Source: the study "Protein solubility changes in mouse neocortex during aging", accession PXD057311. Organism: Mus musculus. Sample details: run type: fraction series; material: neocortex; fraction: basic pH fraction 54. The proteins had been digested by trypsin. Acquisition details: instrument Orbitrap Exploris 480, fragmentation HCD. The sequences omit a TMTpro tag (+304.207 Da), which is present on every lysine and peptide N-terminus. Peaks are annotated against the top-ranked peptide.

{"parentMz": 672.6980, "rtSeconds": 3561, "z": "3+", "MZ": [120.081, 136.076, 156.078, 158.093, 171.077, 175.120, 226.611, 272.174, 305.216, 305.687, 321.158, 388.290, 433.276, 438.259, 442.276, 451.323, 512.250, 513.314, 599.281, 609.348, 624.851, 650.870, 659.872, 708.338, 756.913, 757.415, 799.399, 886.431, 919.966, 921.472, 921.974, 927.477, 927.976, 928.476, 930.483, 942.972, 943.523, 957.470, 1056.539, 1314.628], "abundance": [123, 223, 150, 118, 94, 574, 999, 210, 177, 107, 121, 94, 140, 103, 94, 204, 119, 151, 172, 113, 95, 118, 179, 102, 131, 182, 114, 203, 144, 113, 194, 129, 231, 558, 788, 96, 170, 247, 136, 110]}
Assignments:
y1 +R	175.120
y4 +SSY	512.250
y5 +S	599.281
y7 +TV	799.399
y8 +S	886.431
y9 +A	957.470
y10 +V	1056.539
y12 +EE	1314.628
b1 +Q	433.276
b8^2	609.348
b9^2 +T	659.872
y1-17	158.093
y2-17	321.158
b5-17	943.523
b9-18^2	650.870
immonium Y	136.076
whole tag	305.216
Putative IDs:
1. QIREEVASTVSSSYR, probability 99%
Modifications: only the fixed ones
Monoisotopic mass: 2015.0608 Da
Explained intensity: 37%
Bond coverage: 10 of 14
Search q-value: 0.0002
Protein match: Microtubule-associated protein 6 (Map6, Q7TSJ2)
Residues: 417-431
Species: Mus musculus